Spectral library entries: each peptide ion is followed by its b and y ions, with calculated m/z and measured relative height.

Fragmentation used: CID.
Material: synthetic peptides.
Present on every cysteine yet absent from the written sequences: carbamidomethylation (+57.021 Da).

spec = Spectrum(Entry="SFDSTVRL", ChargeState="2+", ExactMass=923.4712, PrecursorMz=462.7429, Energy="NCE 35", peakList=[
    (132.102, 1.0, "y1"),
    (235.108, 37.0, "b2"),
    (244.663, 0.2, "y4^2"),
    (288.179, 9.1, "y5^2"),
    (288.203, 9.1, "y2"),
    (345.693, 0.6, "y6^2"),
    (350.135, 20.7, "b3"),
    (387.271, 14.2, "y3"),
    (397.196, 27.4, "b7^2"),
    (419.227, 2.5, "y7^2"),
    (437.167, 7.0, "b4"),
    (488.319, 10.8, "y4"),
    (538.214, 4.5, "b5"),
    (575.351, 24.1, "y5"),
    (637.283, 3.2, "b6"),
    (690.378, 100.0, "y6"),
    (793.384, 13.7, "b7"),
    (837.446, 0.6, "y7")
])

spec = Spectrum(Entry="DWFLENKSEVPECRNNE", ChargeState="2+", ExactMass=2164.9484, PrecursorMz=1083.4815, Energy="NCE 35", peakList=[
    (376.146, 0.1, "y3"),
    (449.182, 5.2, "b3"),
    (509.225, 1.2, "y8^2"),
    (532.247, 2.6, "y4"),
    (562.266, 3.1, "b4"),
    (575.264, 0.7, "b9^2"),
    (617.262, 1.7, "y10^2"),
    (673.325, 1.4, "b11^2"),
    (681.309, 0.9, "y11^2"),
    (691.309, 5.7, "b5"),
    (692.278, 15.0, "y5"),
    (738.331, 3.0, "y12^2"),
    (802.852, 3.4, "y13^2"),
    (805.352, 5.7, "b6"),
    (821.321, 6.3, "y6"),
    (859.394, 5.9, "y14^2"),
    (895.912, 2.7, "b14^2"),
    (918.373, 100.0, "y7"),
    (932.928, 3.2, "y15^2"),
    (933.446, 4.5, "b7"),
    (952.933, 11.0, "b15^2"),
    (1009.955, 10.6, "b16^2"),
    (1017.442, 35.6, "y8"),
    (1020.479, 7.6, "b8"),
    (1025.968, 52.7, "y16^2"),
    (1146.484, 10.5, "y9"),
    (1149.521, 11.3, "b9"),
    (1233.516, 31.9, "y10"),
    (1248.589, 23.9, "b10"),
    (1345.642, 1.6, "b11"),
    (1361.611, 7.1, "y11"),
    (1474.685, 3.9, "b12"),
    (1475.654, 11.5, "y12"),
    (1604.697, 4.2, "y13"),
    (1634.716, 0.4, "b13"),
    (1717.781, 1.2, "y14"),
    (1864.849, 0.4, "y15"),
    (1904.860, 0.2, "b15")
])

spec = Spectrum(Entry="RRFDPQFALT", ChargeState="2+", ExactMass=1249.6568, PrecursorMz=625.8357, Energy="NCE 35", peakList=[
    (233.150, 0.8, "y2"),
    (304.187, 0.4, "y3"),
    (313.210, 9.8, "b2"),
    (336.682, 0.2, "b5^2"),
    (400.712, 2.8, "b6^2"),
    (451.255, 2.4, "y4"),
    (460.278, 4.2, "b3"),
    (474.246, 3.8, "b7^2"),
    (509.764, 15.8, "b8^2"),
    (547.785, 0.3, "y9^2"),
    (566.307, 21.1, "b9^2"),
    (575.305, 100.0, "b4"),
    (579.314, 1.0, "y5"),
    (672.358, 0.6, "b5"),
    (676.366, 53.5, "y6"),
    (791.393, 0.2, "y7"),
    (800.416, 0.4, "b6"),
    (938.462, 0.1, "y8"),
    (947.485, 0.2, "b7"),
    (1018.522, 0.4, "b8"),
    (1094.563, 0.3, "y9"),
    (1131.606, 0.1, "b9")
])

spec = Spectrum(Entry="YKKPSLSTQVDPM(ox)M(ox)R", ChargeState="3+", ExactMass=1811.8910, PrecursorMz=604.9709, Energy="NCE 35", peakList=[
    (175.119, 0.3, "y1"),
    (235.099, 0.2, "y3^2"),
    (259.160, 0.4, "b4^2"),
    (283.625, 7.6, "y4^2"),
    (292.166, 10.1, "b2"),
    (302.676, 0.2, "b5^2"),
    (322.154, 0.9, "y2"),
    (341.138, 4.7, "y5^2"),
    (359.218, 0.7, "b6^2"),
    (390.673, 3.4, "y6^2"),
    (420.261, 3.5, "b3"),
    (453.258, 3.8, "b8^2"),
    (469.190, 1.9, "y3"),
    (505.226, 3.4, "y8^2"),
    (517.287, 31.3, "b9^2"),
    (517.313, 31.3, "b4"),
    (566.242, 100.0, "y4"),
    (566.822, 100.0, "b10^2"),
    (624.335, 31.3, "b11^2"),
    (672.862, 0.7, "b12^2"),
    (681.269, 47.5, "y5"),
    (697.326, 8.2, "y12^2"),
    (717.429, 7.9, "b6"),
    (746.379, 1.7, "b13^2"),
    (761.374, 16.8, "y13^2"),
    (780.338, 30.8, "y6"),
    (804.461, 5.9, "b7"),
    (819.897, 1.2, "b14^2"),
    (825.421, 1.3, "y14^2"),
    (905.509, 5.9, "b8"),
    (908.396, 6.0, "y7"),
    (1009.444, 1.0, "y8"),
    (1033.568, 3.8, "b9"),
    (1096.476, 0.9, "y9"),
    (1132.636, 1.8, "b10"),
    (1209.560, 0.1, "y10"),
    (1247.663, 2.3, "b11"),
    (1296.592, 0.1, "y11"),
    (1344.716, 0.1, "b12")
])